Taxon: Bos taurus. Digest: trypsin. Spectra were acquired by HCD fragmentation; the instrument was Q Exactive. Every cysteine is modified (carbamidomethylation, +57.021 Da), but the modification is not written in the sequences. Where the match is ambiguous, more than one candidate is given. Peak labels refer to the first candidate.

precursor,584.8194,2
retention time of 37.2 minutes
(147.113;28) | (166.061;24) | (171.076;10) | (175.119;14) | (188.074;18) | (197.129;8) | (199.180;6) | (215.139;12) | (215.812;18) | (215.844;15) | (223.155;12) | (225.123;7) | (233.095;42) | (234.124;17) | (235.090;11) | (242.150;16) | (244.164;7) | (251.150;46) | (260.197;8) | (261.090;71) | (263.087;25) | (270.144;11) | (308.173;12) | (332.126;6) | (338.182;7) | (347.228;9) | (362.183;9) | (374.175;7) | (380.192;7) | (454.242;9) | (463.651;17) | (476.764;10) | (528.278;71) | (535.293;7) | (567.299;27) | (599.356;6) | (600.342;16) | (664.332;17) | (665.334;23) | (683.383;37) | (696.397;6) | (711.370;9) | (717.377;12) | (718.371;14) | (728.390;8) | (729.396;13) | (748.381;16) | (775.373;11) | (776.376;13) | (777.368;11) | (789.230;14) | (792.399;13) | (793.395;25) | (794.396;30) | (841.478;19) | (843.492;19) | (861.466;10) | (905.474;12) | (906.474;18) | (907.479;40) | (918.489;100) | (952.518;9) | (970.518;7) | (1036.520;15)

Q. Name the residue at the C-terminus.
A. Arginine [R].

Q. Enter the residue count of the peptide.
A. 10 residues long.

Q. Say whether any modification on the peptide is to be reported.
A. Modifications to report: none.

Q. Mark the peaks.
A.
y8 918.489
y9++ 528.278
b2 251.150
y6 748.381
y1 175.119
a2 223.155
b3 308.173
y7 861.466

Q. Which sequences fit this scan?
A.
1. IHGLTETIER (prob. 99%)
Apparently also in the isolation window: MELQEM(ox)QLK/2 at m/z 583.28, with y1 147.113, y2 260.197, b2 261.090, b3 374.175, y4 535.293, y5 664.332, y7 905.474